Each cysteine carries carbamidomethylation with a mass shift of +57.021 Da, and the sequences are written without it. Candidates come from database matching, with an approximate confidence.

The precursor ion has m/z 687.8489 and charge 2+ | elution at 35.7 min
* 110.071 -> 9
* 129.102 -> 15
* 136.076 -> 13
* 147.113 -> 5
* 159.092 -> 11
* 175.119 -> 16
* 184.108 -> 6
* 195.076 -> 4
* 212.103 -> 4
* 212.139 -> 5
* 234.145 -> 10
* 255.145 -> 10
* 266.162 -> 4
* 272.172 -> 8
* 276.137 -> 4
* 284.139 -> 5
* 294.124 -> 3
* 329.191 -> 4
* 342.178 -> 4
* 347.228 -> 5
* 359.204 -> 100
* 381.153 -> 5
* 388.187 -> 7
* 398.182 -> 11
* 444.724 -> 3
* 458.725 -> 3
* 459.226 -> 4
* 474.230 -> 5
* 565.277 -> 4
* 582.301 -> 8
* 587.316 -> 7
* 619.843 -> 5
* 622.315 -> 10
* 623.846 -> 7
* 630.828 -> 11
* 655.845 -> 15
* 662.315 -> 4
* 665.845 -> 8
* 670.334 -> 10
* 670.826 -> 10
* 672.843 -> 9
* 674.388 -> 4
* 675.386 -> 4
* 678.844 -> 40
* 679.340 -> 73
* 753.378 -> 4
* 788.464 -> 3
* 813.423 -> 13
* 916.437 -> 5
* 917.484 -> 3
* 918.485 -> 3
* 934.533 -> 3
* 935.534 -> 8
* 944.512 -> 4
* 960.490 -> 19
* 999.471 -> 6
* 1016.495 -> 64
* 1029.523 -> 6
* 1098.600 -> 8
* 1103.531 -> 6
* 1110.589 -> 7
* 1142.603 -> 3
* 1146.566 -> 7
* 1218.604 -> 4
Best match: NPWFSRLDSPR
Estimated probability: 0.99
Modified residues: none
Calculated monoisotopic mass: 1373.6840 Da
Error: -0.6 ppm
Explained intensity: 65%
Bond coverage: 8 of 10
Residues whose order the peaks leave open: F4-R6
Fragment matches:
mz,ion
359.204,y_3
679.340,p-NH3^2+
1016.495,b_8
678.844,p-H2O^2+
960.490,y_8-NH3
175.119,y_1
813.423,y_7-NH3
630.828,y_10^2+
398.182,b_3
159.092,imm W
255.145,y_2-NH3
622.315,y_10-NH3^2+
272.172,y_2
582.301,y_9^2+
1146.566,y_9-NH3
587.316,y_5
184.108,a_2
999.471,b_8-NH3
1103.531,b_9
381.153,b_3-NH3
474.230,y_4
284.139,internal PW
342.178,y_3-NH3
195.076,b_2-NH3
212.103,b_2

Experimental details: Fragment ions were generated by HCD. These are synthetic peptides, not a digest.